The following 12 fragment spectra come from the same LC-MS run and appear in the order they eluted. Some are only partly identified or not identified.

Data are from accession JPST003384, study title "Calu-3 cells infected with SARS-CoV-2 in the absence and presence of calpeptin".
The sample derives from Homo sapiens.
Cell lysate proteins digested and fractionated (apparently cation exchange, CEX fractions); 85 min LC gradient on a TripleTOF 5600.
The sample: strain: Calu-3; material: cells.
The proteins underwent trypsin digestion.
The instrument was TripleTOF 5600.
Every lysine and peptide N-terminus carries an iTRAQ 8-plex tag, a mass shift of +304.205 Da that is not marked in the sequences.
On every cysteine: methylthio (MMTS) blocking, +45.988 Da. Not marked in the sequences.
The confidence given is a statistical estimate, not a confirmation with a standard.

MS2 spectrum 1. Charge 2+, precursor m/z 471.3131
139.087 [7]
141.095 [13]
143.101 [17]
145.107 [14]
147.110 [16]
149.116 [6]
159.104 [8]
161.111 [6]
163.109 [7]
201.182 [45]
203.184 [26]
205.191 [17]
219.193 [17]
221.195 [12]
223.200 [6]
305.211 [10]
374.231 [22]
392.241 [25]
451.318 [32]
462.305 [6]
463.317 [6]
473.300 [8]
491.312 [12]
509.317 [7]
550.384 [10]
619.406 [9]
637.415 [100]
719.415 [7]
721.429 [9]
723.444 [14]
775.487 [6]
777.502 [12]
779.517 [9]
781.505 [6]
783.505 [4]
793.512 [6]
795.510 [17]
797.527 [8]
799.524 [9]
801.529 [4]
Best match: no reliable match

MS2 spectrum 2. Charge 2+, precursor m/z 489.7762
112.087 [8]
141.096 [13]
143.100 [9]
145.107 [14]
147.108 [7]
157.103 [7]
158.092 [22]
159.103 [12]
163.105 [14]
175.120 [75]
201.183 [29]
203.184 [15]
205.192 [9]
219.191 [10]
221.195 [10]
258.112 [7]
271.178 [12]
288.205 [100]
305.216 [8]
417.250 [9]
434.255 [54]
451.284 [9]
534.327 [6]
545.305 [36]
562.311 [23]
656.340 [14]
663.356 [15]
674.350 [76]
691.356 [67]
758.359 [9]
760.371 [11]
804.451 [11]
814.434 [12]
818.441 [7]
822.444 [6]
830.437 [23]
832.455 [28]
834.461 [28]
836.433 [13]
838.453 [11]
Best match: unknown

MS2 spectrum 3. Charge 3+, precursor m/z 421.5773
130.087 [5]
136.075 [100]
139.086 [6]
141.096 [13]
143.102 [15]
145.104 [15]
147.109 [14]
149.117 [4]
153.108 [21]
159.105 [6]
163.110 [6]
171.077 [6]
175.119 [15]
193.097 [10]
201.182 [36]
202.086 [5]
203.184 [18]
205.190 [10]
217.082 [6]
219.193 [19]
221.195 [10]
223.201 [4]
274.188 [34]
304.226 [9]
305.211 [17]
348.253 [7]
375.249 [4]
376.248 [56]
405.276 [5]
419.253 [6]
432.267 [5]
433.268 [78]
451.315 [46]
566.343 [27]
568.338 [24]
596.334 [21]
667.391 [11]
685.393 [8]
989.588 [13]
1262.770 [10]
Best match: unidentified

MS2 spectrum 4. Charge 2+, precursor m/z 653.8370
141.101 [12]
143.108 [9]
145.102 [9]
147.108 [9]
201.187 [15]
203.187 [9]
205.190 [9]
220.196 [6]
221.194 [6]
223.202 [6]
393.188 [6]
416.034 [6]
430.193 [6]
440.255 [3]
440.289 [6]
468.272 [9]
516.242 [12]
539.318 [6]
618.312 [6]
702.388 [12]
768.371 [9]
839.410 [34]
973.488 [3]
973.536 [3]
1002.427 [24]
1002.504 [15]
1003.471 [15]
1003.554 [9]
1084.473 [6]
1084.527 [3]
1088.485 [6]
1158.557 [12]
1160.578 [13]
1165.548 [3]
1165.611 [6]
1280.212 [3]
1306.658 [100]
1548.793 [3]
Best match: YAYSAASGGR (moderate, 70%)
Assigned peaks:
ion	m/z
y9+	839.41
b3+	702.39
y8+	768.37
b2+	539.32
a1+	440.29

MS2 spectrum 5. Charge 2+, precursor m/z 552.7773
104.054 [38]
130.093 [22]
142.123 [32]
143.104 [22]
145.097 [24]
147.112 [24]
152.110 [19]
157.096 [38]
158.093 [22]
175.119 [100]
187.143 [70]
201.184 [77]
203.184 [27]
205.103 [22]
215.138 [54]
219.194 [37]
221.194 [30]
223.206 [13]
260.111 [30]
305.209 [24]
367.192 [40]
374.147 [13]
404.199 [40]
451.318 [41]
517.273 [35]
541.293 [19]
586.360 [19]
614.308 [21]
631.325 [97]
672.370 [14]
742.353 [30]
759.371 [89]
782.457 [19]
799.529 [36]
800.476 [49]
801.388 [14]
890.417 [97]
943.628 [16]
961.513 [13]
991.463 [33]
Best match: not identified

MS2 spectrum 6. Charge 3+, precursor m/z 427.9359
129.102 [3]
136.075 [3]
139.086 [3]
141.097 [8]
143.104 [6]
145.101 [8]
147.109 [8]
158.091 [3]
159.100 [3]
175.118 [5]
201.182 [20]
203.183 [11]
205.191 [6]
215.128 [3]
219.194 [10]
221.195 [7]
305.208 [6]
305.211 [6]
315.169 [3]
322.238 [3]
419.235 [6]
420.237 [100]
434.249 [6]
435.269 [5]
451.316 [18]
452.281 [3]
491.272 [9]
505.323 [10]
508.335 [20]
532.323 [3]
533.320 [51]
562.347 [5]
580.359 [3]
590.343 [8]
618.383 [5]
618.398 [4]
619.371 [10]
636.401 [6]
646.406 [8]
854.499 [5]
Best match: unassigned

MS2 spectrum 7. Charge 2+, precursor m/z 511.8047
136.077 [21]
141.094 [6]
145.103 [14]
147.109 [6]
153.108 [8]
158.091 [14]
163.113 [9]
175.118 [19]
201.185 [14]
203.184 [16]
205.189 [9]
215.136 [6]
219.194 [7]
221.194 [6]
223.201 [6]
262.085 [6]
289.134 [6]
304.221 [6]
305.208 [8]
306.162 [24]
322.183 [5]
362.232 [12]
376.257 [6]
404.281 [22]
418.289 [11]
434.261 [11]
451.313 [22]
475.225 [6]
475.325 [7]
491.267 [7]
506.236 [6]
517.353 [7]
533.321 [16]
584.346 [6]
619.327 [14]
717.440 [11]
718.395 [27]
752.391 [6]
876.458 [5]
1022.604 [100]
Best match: no reliable match

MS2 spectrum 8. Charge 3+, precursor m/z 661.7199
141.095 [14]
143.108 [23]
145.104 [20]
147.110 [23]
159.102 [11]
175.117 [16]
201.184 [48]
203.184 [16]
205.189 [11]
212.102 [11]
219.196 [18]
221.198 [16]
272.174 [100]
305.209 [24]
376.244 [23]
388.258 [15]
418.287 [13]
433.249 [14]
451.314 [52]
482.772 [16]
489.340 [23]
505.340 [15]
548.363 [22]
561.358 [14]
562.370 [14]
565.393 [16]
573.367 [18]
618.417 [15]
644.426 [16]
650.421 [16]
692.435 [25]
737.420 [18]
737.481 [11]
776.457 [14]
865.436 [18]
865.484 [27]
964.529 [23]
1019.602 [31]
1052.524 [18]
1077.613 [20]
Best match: not identified

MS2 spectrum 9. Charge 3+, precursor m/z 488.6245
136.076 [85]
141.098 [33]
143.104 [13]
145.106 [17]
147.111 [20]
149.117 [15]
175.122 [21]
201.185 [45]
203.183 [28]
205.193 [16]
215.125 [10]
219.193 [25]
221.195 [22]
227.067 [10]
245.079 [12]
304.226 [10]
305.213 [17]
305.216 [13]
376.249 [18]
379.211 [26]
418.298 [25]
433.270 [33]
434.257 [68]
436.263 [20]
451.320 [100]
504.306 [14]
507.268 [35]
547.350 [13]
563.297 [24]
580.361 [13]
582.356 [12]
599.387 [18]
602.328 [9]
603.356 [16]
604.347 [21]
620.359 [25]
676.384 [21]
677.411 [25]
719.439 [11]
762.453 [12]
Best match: no reliable match

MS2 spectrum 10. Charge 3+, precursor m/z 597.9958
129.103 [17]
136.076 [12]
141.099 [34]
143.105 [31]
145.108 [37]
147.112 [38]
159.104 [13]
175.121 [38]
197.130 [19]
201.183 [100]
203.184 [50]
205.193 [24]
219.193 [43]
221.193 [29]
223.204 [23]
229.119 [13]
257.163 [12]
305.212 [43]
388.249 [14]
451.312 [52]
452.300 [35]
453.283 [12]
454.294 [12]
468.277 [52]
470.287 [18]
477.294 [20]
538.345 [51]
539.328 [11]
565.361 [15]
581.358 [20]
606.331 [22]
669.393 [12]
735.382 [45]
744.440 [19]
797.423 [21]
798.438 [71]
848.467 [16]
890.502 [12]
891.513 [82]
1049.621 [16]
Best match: YLSEVASGDNK as its M+1 isotope (very weak, 35%) / ATSSLMMLDSK (very weak, 10%)
Assigned peaks for the first candidate:
ion	m/z
b1+	468.28
y1+	451.31
whole tag	305.21
b4+	797.42
b2+	581.36
y2+	565.36
Y immonium	136.08

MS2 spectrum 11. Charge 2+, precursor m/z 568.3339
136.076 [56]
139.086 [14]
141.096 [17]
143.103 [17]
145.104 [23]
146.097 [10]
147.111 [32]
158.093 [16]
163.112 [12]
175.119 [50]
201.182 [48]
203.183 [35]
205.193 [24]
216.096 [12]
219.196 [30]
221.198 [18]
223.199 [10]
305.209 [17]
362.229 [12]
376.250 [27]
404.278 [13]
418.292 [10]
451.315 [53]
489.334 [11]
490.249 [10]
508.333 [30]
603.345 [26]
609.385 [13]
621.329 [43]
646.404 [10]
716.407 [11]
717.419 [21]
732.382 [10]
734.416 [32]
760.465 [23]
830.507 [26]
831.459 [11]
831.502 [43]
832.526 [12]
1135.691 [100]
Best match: GLGGQLMR (moderate, 75%)
Assigned peaks:
ion	m/z
y1+	175.12
b6+	830.51
b5+	717.42
y1-NH3+	158.09
b1+	362.23

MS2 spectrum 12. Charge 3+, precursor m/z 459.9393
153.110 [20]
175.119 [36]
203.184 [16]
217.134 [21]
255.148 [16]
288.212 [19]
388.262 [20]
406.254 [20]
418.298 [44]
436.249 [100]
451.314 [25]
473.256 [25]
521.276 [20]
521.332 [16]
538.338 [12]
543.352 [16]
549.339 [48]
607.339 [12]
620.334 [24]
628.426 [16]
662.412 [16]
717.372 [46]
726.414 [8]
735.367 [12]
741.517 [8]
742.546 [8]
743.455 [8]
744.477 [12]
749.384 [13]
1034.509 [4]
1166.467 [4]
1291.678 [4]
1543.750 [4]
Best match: unidentified